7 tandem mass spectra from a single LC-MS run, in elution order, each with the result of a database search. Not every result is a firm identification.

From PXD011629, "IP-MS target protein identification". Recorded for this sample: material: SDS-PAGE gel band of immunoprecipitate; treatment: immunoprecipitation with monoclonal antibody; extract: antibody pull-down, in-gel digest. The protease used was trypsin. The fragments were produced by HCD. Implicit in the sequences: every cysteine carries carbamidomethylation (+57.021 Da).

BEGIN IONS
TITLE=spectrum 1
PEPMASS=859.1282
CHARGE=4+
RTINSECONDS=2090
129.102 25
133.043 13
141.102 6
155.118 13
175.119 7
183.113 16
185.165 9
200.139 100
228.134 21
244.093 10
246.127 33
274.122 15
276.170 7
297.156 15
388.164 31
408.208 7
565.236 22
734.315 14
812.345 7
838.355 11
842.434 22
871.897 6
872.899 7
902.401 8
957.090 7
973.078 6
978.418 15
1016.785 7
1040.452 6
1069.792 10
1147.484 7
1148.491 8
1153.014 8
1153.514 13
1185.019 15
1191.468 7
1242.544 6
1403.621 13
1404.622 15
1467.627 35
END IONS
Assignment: NICLPSEHNPGNQN[Deamidated]DFKPTNDDIEM[Oxidation]QSSSK
Estimated probability: 35%
Not ruled out: NICLPSEHNPGN[Deamidated]QNDFKPTNDDIEM[Oxidation]QSSSK, 35%; NICLPSEHN[Deamidated]PGNQNDFKPTNDDIEM[Oxidation]QSSSK, 5%; NICLPSEHNPGNQ[Deamidated]NDFKPTNDDIEM[Oxidation]QSSSK, 5%
Fragment annotation, taking the likeliest candidate:
408.208	y4
812.345	y7
1040.452	y9
1467.627	y13
734.315	y13^2
871.897	y15^2
1185.019	y21^2
978.418	y26^3
228.134	b2
388.164	b3
129.102	y1-H2O
1403.621	y13-CH4SO
1153.014	y21-CH4SO^2
200.139	a2
244.093	internal-QN[Deamidated]
246.127	internal-IC-CO
274.122	internal-IC
276.170	internal-FK
565.236	internal-PSEHN
133.043	immonium C(cam)
1153.514	y21-CH4SO^2 13C
1404.622	y13-CH4SO 13C

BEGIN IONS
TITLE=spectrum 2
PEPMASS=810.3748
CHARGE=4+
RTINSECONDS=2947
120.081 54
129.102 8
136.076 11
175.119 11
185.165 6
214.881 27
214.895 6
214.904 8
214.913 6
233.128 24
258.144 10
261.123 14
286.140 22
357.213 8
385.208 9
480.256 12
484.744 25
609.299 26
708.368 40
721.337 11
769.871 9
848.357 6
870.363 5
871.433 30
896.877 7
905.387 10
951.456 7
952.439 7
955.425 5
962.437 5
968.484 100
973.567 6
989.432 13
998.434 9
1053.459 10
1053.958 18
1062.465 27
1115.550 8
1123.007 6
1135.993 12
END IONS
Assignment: N[Deamidated]GLVNSEVHNEDGRNGDVSQFPYVEFTGR at M+1
Estimated probability: 90%
Intensity explained: 71% | Residues whose order the peaks leave open: N1-L3, N5-H9, N10-Q20, F26-G28
Fragment annotation:
175.119	y1
480.256	y4
609.299	y5
708.368	y6
871.433	y7
968.484	y8
484.744	y8^2
1115.550	y9
286.140	b3
385.208	b4
951.456	b9
989.432	b19-NH3^2
1053.459	b20-NH3^2
258.144	a3
357.213	a4
233.128	internal-PY-CO
261.123	internal-PY
120.081	immonium F
136.076	immonium Y
1053.958	b20-NH3^2 13C

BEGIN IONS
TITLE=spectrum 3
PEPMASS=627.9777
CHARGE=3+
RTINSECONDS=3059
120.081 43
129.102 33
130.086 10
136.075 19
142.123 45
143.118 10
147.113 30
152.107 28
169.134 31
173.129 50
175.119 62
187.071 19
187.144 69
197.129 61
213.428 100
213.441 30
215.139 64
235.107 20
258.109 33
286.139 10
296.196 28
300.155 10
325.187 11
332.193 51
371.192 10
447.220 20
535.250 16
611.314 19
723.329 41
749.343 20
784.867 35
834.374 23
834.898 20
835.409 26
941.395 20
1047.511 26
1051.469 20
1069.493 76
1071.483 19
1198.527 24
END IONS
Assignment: LTVADALEPVQFEDGQK, carrying a sodium ion in place of a proton (+21.982 Da) at an undetermined site
Estimated probability: 90%
Fragment annotation:
147.113	y1
332.193	y3
447.220	y4
723.329	y6
1047.511	y9
1198.527	y10
749.343	y13^2
784.867	y14^2
215.139	b2
835.409	b8
129.102	y1-H2O
130.086	y1-NH3
197.129	b2-H2O
296.196	b3-H2O
187.144	a2
187.071	internal-AD
258.109	internal-ADA
286.139	internal-VAD
300.155	internal-DAL
325.187	internal-PVQ
371.192	internal-ADAL
120.081	immonium F

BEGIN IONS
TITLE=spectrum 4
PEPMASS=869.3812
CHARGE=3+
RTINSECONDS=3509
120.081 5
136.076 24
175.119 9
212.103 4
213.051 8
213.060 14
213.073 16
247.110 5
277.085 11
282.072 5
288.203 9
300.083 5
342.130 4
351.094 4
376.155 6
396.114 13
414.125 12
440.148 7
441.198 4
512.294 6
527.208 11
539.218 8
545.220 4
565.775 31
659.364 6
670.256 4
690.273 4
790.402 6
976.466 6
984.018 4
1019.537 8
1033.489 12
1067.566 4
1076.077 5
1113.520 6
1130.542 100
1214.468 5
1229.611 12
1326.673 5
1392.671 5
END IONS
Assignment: DN[Deamidated]SNLYMVM[Oxidation]EYVPGGEMFSHLR
Estimated probability: 50%
Not ruled out: DNSN[Deamidated]LYM[Oxidation]VMEYVPGGEMFSHLR, 25%; DNSN[Deamidated]LYMVM[Oxidation]EYVPGGEMFSHLR, 20%
Fragment annotation, taking the likeliest candidate:
175.119	y1
288.203	y2
512.294	y4
659.364	y5
790.402	y6
976.466	y8
1033.489	y9
1130.542	y10
565.775	y10^2
1229.611	y11
1392.671	y12
545.220	b5
1214.468	b10
1113.520	y10-NH3
213.051	b2-H2O
300.083	b3-H2O
414.125	b4-H2O
527.208	b5-H2O
690.273	b6-H2O
212.103	internal-PGG
247.110	internal-VM[Oxidation]
277.085	internal-M[Oxidation]E
376.155	internal-VM[Oxidation]E
440.148	internal-M[Oxidation]EY
539.218	internal-VM[Oxidation]EY
120.081	immonium F
136.076	immonium Y

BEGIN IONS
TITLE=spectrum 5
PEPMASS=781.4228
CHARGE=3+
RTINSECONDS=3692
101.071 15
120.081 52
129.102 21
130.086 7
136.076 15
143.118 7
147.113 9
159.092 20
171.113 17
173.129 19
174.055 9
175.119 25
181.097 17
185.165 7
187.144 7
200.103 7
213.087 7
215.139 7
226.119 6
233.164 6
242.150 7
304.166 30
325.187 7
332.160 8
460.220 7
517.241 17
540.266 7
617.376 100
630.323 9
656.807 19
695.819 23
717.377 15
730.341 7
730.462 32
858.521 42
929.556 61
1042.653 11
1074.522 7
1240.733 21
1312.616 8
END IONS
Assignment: W[Dioxidation]IQGLQETNPTLAQIPVVFR
Estimated probability: 90%
Intensity explained: 70% | Residues whose order the peaks leave open: W1-I2, Q6-N9, P10-T11, P16-F19
Fragment annotation:
175.119	y1
617.376	y5
730.462	y6
858.521	y7
929.556	y8
1042.653	y9
1240.733	y11
332.160	b2
460.220	b3
517.241	b4
630.323	b5
304.166	a2
143.118	internal-GL-CO
171.113	internal-GL
187.144	internal-TL-CO
200.103	internal-AQ
215.139	internal-TL
242.150	internal-IQ
101.071	immonium Q
120.081	immonium F
159.092	immonium W

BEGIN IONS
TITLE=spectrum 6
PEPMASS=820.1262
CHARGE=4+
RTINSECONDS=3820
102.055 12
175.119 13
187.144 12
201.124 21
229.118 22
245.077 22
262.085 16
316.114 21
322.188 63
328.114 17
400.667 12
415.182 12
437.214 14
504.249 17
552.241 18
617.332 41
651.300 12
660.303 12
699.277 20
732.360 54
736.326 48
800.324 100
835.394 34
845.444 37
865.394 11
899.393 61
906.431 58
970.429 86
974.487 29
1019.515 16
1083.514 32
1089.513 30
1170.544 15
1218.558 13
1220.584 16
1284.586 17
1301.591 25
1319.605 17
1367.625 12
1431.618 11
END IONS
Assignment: KM[Oxidation]DLIDLEDETIDAEVM[Dioxidation]NSLAVTMDDFR
Estimated probability: 20%
Not ruled out: KM[Oxidation]DLIDLEDETIDAEVMNSLAVTM[Dioxidation]DDFR, 15%
Fragment annotation, taking the likeliest candidate:
175.119	y1
322.188	y2
437.214	y3
552.241	y4
1431.618	y12
504.249	b4
617.332	b5
732.360	b6
845.444	b7
974.487	b8
1089.513	b9
1218.558	b10
1319.605	b11
660.303	b11^2
865.394	y7-H2O
1301.591	b11-H2O
651.300	b11-H2O^2
316.114	internal-DAE
415.182	internal-DAEV
102.055	immonium E

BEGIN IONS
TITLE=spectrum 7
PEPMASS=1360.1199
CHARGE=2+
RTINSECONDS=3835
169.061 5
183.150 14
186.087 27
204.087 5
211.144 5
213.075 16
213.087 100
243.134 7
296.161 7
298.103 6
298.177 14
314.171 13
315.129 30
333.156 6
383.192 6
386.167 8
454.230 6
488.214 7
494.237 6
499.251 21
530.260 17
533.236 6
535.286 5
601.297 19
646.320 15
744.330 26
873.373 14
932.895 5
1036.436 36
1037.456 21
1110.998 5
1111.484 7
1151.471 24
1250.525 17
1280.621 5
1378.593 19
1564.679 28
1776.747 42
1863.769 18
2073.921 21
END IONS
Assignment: GQELAFPLSPDWQVDYESYTW[Dioxidation]R
Estimated probability: 85%
Intensity explained: 82% | Residues whose order the peaks leave open: G1-Q2, L4-A5, P7-L8, P10-D11, S18-Y19, T20-R22
Fragment annotation:
494.237	y3
744.330	y5
873.373	y6
1036.436	y7
1151.471	y8
1250.525	y9
1378.593	y10
1564.679	y11
1776.747	y13
1863.769	y14
2073.921	y16
1037.456	y16^2
1110.998	y17^2
186.087	b2
315.129	b3
499.251	b5
646.320	b6
169.061	b2-NH3
298.103	b3-NH3
183.150	internal-PL-CO
211.144	internal-PL
213.087	internal-PD
243.134	internal-EL
296.161	internal-ELA-H2O
298.177	internal-PLS
314.171	internal-ELA